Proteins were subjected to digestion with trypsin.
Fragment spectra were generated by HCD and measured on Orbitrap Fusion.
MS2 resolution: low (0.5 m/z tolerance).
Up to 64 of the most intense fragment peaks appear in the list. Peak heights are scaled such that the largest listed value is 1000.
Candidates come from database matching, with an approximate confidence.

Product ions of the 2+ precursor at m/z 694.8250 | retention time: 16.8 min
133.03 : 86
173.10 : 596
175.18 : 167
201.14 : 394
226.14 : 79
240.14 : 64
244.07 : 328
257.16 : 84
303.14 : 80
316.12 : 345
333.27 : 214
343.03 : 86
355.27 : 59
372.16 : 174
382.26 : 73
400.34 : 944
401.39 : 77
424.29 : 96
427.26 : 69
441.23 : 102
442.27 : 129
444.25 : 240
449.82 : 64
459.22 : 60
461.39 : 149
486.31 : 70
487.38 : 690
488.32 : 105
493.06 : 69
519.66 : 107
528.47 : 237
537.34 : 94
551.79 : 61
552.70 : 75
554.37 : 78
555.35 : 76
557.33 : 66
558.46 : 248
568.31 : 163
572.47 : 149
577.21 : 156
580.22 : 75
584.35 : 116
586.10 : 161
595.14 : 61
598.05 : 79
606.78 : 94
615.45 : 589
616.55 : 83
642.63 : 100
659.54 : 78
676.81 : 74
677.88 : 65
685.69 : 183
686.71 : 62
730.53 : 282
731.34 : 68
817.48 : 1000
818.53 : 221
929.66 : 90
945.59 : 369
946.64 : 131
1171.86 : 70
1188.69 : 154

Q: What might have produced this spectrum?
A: SLDQQSDGASPQR
Match probability: 99%

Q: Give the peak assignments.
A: a2+ = 173.10 | y1+ = 175.18 | b2+ = 201.14 | y2+ = 303.14 | b3+ = 316.12 | y3-H2O+ = 382.26 | y3+ = 400.34 | y3+ M+1 = 401.39 | b4-NH3+ = 427.26 | b4+ = 444.25 | y4+ = 487.38 | y4+ M+1 = 488.32 | y10-H2O++ = 528.47 | y10++ = 537.34 | b5-H2O+ = 554.37 | y5+ = 558.46 | b5+ = 572.47 | y11-H2O++ = 586.10 | y11++ = 595.14 | y6+ = 615.45 | y6+ M+1 = 616.55 | y12-H2O++ or b6-NH3+ = 642.63 | b6+ = 659.54 | p-H2O++ = 685.69 | y7+ = 730.53 | y7+ M+1 = 731.34 | y8+ = 817.48 | y8+ M+1 = 818.53 | y9+ = 945.59 | y9+ M+1 = 946.64 | y11+ = 1188.69

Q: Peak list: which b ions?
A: b2, b3, b4, b5 and b6.

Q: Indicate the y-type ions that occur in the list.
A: y1, y2, y3, y4, y5, y6, y7, y8, y9, y10 and y11.